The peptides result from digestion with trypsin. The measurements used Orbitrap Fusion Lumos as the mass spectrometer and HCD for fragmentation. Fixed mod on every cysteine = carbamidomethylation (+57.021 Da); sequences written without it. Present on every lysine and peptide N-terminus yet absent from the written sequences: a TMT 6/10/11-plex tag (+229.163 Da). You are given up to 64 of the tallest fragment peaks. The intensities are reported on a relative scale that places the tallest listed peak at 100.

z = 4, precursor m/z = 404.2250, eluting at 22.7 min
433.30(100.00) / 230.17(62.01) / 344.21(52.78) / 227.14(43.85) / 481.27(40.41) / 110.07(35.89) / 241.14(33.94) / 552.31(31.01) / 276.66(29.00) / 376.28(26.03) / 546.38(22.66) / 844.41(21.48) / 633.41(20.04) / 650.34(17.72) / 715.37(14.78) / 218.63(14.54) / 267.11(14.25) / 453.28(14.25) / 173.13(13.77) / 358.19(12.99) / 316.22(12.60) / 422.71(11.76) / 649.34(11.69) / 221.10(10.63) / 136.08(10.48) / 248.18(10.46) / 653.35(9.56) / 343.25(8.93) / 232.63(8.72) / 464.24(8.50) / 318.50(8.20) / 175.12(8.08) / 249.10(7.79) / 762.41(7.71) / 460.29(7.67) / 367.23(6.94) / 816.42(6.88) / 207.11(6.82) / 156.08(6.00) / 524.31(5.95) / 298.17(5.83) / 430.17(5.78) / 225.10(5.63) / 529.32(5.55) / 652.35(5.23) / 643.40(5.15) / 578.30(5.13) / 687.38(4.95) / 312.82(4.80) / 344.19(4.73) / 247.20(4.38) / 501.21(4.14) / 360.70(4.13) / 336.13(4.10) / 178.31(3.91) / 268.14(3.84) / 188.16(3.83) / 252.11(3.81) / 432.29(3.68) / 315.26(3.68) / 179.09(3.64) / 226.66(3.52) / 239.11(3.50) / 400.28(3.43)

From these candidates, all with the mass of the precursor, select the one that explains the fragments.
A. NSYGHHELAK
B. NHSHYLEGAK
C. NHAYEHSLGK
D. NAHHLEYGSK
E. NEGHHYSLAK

C, sequence NHAYEHSLGK.

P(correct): 0.99
Ion assignments: 110.07 (H immonium) | 136.08 (Y immonium) | 225.10 (int(HS)) | 230.17 (whole tag) | 232.63 (b2-NH3++) | 239.11 (int(EH-CO)) | 241.14 (b2++) | 249.10 (int(EH-H2O)) | 267.11 (int(EH)) | 268.14 (b3-NH3++) | 276.66 (b3++) | 316.22 (a1) | 344.21 (b1) | 358.19 (b4++) | 376.28 (y1) | 422.71 (b5++) | 430.17 (int(YEH)) | 433.30 (y2) | 453.28 (a2) | 464.24 (b2-NH3) | 481.27 (b2) | 501.21 (int(HAYE)) | 524.31 (a3) | 546.38 (y3) | 552.31 (b3) | 633.41 (y4) | 687.38 (a4) | 715.37 (b4) | 816.42 (a5) | 844.41 (b5)